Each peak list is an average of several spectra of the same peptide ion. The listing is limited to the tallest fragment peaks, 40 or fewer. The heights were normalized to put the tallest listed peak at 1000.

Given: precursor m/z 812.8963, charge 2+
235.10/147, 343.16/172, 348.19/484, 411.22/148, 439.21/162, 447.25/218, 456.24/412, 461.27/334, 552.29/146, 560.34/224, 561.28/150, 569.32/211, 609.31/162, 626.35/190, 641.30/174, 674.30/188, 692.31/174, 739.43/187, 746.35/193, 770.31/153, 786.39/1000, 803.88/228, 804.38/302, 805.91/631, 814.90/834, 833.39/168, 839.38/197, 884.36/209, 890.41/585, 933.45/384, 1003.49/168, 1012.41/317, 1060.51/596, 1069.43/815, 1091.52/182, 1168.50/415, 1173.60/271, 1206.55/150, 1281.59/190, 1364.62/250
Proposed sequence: FIGTDGTFPQDDALK
Conf.: very likely
Runners-up: none found
Modified residues: none
Formula: C73H109N17O25
Calculated mass: 1623.7781 Da
Backbone bonds with an ion: 6 of 14
Residues whose order the peaks leave open: F1-I2, G3-T4, G6-T7, P9-Q10, D11-K15
Fragment annotation: 561.28 y5, 674.30 b7-H2O, 692.31 b7, 786.39 y7, 803.88 parent-H2O²⁺, 804.38 parent-H2O²⁺ M+1, 839.38 b8, 933.45 y8, 1091.52 y10, 1206.55 y11, 1364.62 y13

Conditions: The sample material stems from Zea mays. Fragmentation type: CID.